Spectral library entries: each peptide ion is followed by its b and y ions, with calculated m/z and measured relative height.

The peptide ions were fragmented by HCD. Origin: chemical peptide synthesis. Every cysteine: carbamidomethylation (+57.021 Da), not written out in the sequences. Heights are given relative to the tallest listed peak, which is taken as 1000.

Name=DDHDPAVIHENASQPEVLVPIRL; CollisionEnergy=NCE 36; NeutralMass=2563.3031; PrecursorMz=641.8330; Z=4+
132.102  281 = y1
231.061  18 = b2
249.674  196 = y4^2
288.203  24 = y2
299.208  37 = y5^2
368.120  91 = b3
401.287  31 = y3
467.872  22 = b13^3
483.147  287 = b4
498.340  1000 = y4
500.728  20 = b9^2
518.332  78 = y9^2
565.249  34 = b10^2
597.408  355 = y5
622.271  93 = b11^2
651.237  28 = b6
657.789  185 = b12^2
701.305  144 = b13^2
710.492  401 = y6
750.305  54 = b7
765.334  394 = b14^2
782.938  25 = y14^2
809.561  188 = y7
863.389  40 = b8
878.382  160 = b16^2
927.916  65 = b17^2
938.603  25 = y8
1000.448  29 = b9
1035.656  28 = y9
$$$$

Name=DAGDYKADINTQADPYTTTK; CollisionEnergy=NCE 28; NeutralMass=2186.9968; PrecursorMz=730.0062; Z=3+
147.113  54 = y1
187.071  337 = b2
244.093  81 = b3
248.160  49 = y2
349.208  107 = y3
355.690  154 = y6^2
359.120  153 = b4
413.203  25 = y7^2
418.675  19 = b8^2
450.256  127 = y4
512.751  29 = y9^2
522.183  49 = b5
532.238  70 = b10^2
563.275  69 = y10^2
582.762  313 = b11^2
613.319  64 = y5
646.791  14 = b12^2
650.278  68 = b6
682.310  96 = b13^2
710.372  1000 = y6
825.399  545 = y7
833.918  27 = y15^2
836.342  239 = b8
869.881  19 = b16^2
896.436  808 = y8
915.449  39 = y16^2
949.426  289 = b9
972.963  19 = y17^2
1001.474  141 = y18^2
1024.495  168 = y9
1063.469  187 = b10
1125.542  91 = y10
1164.517  57 = b11
1239.585  25 = y11
1292.575  20 = b12
$$$$

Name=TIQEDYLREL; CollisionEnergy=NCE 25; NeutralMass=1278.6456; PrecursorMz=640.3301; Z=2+
132.102  33 = y1
215.139  657 = b2
261.145  51 = y2
343.198  277 = b3
347.200  7 = y5^2
404.714  13 = y6^2
417.246  326 = y3
472.240  78 = b4
510.261  52 = b8^2
530.330  261 = y4
533.264  1000 = y8^2
574.783  108 = b9^2
587.267  54 = b5
589.806  70 = y9^2
693.393  172 = y5
750.330  33 = b6
808.420  271 = y6
863.415  21 = b7
937.463  514 = y7
1019.516  77 = b8
1065.521  904 = y8
1148.558  23 = b9
1178.605  7 = y9
$$$$

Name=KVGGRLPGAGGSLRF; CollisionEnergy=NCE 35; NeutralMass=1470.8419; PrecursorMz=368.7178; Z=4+
166.086  842 = y1
228.171  205 = b2
249.661  14 = b5^2
261.655  30 = y4^2
306.203  53 = b6^2
317.523  54 = b11^3
322.187  208 = y2
383.240  216 = b8^2
418.759  47 = b9^2
435.271  192 = y3
447.269  22 = b10^2
475.780  1000 = b11^2
498.315  11 = b5
522.303  110 = y4
579.325  59 = y5
636.346  55 = y6
$$$$

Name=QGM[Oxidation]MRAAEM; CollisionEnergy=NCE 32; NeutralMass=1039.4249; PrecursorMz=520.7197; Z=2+
150.058  1000 = y1
186.087  79 = b2
279.101  100 = y2
446.194  217 = b8^2
577.276  212 = y5
691.301  71 = b6
708.317  301 = y6
762.339  131 = b7
855.352  96 = y7
891.381  125 = b8
912.374  174 = y8
$$$$

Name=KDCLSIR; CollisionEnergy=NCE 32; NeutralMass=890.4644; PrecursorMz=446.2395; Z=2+
175.119  214 = y1
244.129  136 = b2
288.203  28 = y2
324.679  11 = y5^2
404.160  14 = b3
488.319  176 = y4
517.244  90 = b4
648.350  526 = y5
717.360  17 = b6
763.377  1000 = y6
$$$$